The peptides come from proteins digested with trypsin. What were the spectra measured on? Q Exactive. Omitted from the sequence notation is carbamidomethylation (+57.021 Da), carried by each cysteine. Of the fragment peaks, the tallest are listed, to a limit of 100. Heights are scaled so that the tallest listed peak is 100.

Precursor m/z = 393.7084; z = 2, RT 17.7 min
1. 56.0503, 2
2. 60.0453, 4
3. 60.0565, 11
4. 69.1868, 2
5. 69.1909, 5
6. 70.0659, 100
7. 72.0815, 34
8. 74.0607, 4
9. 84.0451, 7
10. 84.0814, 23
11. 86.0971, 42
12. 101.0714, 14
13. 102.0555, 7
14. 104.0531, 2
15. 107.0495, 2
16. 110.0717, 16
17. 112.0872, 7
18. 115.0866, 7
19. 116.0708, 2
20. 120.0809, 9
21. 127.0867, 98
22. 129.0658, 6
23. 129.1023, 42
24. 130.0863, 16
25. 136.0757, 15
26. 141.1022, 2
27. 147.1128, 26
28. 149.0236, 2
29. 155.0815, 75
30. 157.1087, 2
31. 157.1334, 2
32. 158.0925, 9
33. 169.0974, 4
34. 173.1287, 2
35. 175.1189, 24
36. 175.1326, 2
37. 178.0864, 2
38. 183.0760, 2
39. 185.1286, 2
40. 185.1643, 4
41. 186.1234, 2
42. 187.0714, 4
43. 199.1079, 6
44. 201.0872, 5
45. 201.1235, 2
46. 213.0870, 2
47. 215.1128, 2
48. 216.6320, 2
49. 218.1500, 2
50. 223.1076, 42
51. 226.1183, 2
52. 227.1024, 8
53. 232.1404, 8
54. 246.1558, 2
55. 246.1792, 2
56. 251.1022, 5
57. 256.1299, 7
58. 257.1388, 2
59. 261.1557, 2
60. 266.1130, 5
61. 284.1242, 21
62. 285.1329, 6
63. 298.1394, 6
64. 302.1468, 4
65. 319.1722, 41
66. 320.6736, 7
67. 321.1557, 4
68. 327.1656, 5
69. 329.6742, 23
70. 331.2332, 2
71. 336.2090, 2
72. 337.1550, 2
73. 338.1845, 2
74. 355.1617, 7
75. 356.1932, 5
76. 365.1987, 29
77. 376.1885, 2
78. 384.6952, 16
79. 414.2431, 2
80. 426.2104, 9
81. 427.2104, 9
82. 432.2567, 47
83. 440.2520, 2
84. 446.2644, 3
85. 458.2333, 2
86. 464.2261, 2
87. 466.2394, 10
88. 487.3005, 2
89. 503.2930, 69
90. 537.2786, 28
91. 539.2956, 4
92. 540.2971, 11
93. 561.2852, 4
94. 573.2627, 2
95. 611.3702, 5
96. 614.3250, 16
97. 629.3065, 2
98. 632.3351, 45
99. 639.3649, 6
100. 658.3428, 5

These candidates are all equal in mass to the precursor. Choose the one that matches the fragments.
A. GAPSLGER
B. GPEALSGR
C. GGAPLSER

Pick B, GPEALSGR. A count of matched b and y ions gives 6 for A, 11 for B and 2 for C.

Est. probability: 0.99
Labelled peaks: 70.0659 (imm(P)), 127.0867 (a2+), 155.0815 (b2+), 503.2930 (y5+), 432.2567 (y4+), 632.3351 (y6+), 86.0971 (imm(L/I)), 319.1722 (y3+), 365.1987 (y7++), 175.1189 (y1+), 284.1242 (b3+), 614.3250 (y6-H2O+), 158.0925 (y1-NH3+), 232.1404 (y2+), 227.1024 (PE internal), 256.1299 (a3+), 84.0451 (imm(E-H2O)), 102.0555 (imm(E)), 355.1617 (b4+), 112.0872 (imm(R-NH3)), 199.1079 (PE-CO internal), 298.1394 (PEA internal), 266.1130 (b3-H2O+), 201.0872 (EA internal), 327.1656 (a4+), 356.1932 (y7-H2O++), 302.1468 (y3-NH3+), 60.0453 (imm(S)), 157.1334 (AL-CO internal), 414.2431 (y4-H2O+), 216.6320 (y4++), 201.1235 (LS internal), 183.0760 (EA-H2O internal), 173.1287 (LS-CO internal), 157.1087 (y1-H2O+), 185.1286 (AL internal), 215.1128 (y2-NH3+)